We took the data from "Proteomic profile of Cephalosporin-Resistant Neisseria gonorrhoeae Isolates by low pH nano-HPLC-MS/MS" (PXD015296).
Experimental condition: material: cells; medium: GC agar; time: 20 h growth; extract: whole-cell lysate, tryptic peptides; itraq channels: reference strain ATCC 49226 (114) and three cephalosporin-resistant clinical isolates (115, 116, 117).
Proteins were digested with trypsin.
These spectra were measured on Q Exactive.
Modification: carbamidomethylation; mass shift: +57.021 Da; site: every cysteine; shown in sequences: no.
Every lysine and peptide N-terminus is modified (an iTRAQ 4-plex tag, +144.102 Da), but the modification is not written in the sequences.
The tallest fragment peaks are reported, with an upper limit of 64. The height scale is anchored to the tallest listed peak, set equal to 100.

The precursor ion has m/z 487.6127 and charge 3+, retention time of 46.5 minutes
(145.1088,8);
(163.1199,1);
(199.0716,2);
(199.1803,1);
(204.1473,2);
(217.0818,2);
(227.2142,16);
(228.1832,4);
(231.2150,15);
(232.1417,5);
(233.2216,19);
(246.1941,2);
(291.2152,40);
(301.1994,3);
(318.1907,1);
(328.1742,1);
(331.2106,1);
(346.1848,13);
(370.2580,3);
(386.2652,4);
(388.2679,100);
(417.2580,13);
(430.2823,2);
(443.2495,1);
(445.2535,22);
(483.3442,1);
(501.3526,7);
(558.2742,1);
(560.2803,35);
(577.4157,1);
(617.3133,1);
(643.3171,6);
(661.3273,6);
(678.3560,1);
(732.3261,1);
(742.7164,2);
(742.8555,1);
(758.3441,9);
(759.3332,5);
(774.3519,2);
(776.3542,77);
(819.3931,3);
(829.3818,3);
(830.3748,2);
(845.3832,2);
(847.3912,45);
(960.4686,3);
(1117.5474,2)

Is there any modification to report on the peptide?
No reportable modification.

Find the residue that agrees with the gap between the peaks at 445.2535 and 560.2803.
Difference 115.0268, in line with aspartate (D) (residue mass 115.0269).

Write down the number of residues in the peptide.
Length: 11 residues.

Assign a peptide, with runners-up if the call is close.
SNVDTDAIIPK
Posterior probability: 99%

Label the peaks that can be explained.
145.1088  whole tag
199.0716  int DT-H2O
204.1473  a1
217.0818  int DT
232.1417  b1
291.2152  y1
318.1907  a2
328.1742  b2-H2O
346.1848  b2
370.2580  y2-H2O
388.2679  y2
417.2580  a3
445.2535  b3
483.3442  y3-H2O
501.3526  y3
560.2803  b4
643.3171  b5-H2O
661.3273  b5
758.3441  b6-H2O
759.3332  b6-NH3
776.3542  b6
819.3931  a7
829.3818  b7-H2O
847.3912  b7
960.4686  b8